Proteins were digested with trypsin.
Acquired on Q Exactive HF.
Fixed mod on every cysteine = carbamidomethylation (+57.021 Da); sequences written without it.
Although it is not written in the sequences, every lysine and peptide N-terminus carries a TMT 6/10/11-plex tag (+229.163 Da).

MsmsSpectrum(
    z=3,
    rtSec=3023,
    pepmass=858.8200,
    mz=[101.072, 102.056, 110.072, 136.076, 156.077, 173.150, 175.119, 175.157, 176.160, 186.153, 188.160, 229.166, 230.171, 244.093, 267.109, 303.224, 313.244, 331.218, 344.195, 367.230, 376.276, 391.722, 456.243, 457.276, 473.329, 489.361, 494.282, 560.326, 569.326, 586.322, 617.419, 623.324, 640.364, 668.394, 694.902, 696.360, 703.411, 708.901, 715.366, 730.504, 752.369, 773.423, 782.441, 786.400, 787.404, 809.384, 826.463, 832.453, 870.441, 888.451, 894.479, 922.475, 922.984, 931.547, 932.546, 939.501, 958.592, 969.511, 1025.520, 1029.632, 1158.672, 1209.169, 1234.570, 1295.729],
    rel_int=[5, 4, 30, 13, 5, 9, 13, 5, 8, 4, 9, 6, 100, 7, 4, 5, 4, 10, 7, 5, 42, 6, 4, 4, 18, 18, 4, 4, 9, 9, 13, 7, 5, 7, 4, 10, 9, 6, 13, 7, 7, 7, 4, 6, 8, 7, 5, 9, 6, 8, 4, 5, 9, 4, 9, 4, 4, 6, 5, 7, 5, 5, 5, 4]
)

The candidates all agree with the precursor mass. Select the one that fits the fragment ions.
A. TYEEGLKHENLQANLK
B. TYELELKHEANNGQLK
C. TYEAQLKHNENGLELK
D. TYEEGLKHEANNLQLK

TYEEGLKHEANNLQLK (D). b and y ions matched to peaks: 14 for A, 7 for B, 6 for C and 18 for D.

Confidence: 0.90
Fragment assignments:
| m/z | ion |
|---|---|
| 101.072 | imm Q |
| 102.056 | imm E |
| 110.072 | imm H |
| 136.076 | imm Y |
| 230.171 | cleaved tag |
| 303.224 | a1 |
| 331.218 | b1 |
| 376.276 | y1 |
| 489.361 | y2 |
| 494.282 | b2 |
| 617.419 | y3 |
| 623.324 | b3 |
| 640.364 | b7++ |
| 708.901 | b8++ |
| 730.504 | y4 |
| 752.369 | b4 |
| 773.423 | b9++ |
| 809.384 | b5 |
| 894.479 | a6 |
| 922.475 | b6 |
| 922.984 | b12++ |
| 958.592 | y6 |
| 1029.632 | y7 |
| 1158.672 | y8 |
| 1295.729 | y9 |